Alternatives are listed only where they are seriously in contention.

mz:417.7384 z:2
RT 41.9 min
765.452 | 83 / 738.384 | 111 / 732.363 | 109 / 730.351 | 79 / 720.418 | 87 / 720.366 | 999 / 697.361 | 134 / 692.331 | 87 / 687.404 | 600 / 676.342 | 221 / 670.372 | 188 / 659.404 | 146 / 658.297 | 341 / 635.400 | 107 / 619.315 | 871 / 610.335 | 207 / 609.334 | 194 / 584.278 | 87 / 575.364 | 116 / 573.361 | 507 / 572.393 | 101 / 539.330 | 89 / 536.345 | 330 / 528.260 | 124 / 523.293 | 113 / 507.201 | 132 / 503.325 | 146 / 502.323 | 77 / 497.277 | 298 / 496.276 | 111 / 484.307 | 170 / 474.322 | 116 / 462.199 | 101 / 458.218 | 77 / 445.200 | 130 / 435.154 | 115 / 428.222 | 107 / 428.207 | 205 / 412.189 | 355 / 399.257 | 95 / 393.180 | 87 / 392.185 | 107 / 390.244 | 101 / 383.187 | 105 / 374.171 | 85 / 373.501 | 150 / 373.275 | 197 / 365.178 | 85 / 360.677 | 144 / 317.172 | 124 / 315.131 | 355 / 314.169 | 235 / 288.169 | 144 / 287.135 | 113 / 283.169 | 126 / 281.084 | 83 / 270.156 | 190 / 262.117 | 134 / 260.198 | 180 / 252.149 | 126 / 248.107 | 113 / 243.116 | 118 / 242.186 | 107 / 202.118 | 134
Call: FNAELIK
ID confidence: 99%
PTMs: none; Formula: C39H63N9O11; Theoretical neutral mass: 833.4647 Da; Error: -2.9 ppm; Bond coverage: 5 of 6; Precursor neutral mass: 833.462 Da; Residues whose order the peaks leave open: I6-K7
Peak labels: {"687.40": "y6", "573.36": "y5", "670.37": "y6-NH3", "260.20": "y2", "262.12": "b2", "242.19": "y2-H2O", "462.20": "b4", "502.32": "y4"}

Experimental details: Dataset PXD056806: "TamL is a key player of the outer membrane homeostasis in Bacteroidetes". Sample species: Flavobacterium johnsoniae. Digestion: trypsin. Spectra were acquired on timsTOF Pro.